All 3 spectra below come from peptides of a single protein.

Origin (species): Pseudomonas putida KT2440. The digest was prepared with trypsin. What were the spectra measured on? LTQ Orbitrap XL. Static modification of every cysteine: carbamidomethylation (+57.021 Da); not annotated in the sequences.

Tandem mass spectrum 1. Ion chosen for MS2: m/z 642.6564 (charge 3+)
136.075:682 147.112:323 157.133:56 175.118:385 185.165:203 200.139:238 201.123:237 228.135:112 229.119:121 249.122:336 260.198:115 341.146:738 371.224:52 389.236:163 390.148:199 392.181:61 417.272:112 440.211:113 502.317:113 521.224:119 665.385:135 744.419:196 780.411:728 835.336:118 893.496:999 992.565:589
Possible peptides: {"EFMSPDQVVIDYIELK": "99%"}
Peak labels: Imm-Y at 136.08, y1 at 147.11, int(QV-28) at 200.14, int(ID-28) at 201.12, int(QV) at 228.14, int(ID) at 229.12, a2 at 249.12, y2 at 260.20, int(PDQ) at 341.15, y3-18 at 371.22, y3 at 389.24, b3-18 at 390.15, int(IDY) at 392.18, int(PDQV) at 440.21, y4 at 502.32, int(DYIE) at 521.22, y5 at 665.39, y6 at 780.41, b7 at 835.34, y7 at 893.50, y8 at 992.57

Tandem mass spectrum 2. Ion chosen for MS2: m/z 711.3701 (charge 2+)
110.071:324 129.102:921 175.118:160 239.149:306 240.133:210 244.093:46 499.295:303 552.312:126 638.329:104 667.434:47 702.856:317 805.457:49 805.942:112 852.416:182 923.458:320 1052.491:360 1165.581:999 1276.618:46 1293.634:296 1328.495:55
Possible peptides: {"KQLEANADITRY": "99%"}
Peak labels: b2-18 at 239.15, b2-17 at 240.13, b4 at 499.30, y4 at 552.31, y11-18^2 at 638.33, precursor-17^2 at 702.86, y7 at 852.42, y8 at 923.46, y9 at 1052.49, y10 at 1165.58, y11-17 at 1276.62, y11 at 1293.63

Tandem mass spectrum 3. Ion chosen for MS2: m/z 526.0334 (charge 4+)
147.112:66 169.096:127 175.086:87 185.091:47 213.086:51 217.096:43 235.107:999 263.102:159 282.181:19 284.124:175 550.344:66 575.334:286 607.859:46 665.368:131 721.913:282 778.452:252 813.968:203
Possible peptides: {"DFDPALLDDKLLREEALK": "99%"}
Peak labels: y1 at 147.11, int(PA) at 169.10, int(DP-28) at 185.09, int(DP) at 213.09, a2 at 235.11, b2 at 263.10, int(PAL) at 282.18, int(DPA) at 284.12, y9^2 at 550.34, y15^3 at 575.33, y10^2 at 607.86, y11^2 at 665.37, y12^2 at 721.91, y13^2 at 778.45, y14^2 at 813.97

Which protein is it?
Periplasmic chaperone PpiD (PP_2304, Q88KI6).

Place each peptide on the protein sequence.
DFDPALLDDKLLREEALK (74-91), EFMSPDQVVIDYIELK (220-235), KQLEANADITRY (612-623).

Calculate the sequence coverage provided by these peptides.
A total of 46 of 623 residues (7%).